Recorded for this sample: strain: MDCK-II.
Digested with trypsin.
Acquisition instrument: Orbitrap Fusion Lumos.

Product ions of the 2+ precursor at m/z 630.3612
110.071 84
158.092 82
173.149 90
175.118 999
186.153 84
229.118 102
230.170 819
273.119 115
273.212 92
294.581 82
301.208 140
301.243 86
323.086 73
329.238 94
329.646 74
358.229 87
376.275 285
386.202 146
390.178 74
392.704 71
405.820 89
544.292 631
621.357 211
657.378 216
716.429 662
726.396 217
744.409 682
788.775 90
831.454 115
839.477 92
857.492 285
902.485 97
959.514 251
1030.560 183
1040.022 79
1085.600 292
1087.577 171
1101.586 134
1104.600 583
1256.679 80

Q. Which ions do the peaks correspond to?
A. 175.118 [y_1], 716.429 [y_6], 831.454 [y_7], 902.485 [y_8], 959.514 [y_9], 301.208 [b_1], 358.229 [b_2], 544.292 [b_4], 657.378 [b_5], 744.409 [b_6], 857.492 [b_7], 1085.600 [b_9], 158.092 [y_1-NH3], 273.119 [y_2-NH3], 386.202 [y_3-NH3], 726.396 [b_6-H2O], 839.477 [b_7-H2O], 273.212 [a_1], 621.357 [parent-H2O 2+], 229.118 [int(DL)], 230.170 [whole tag]

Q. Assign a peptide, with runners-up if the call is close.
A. [TMT6plex]-AGADLSLLDR, secure, 99%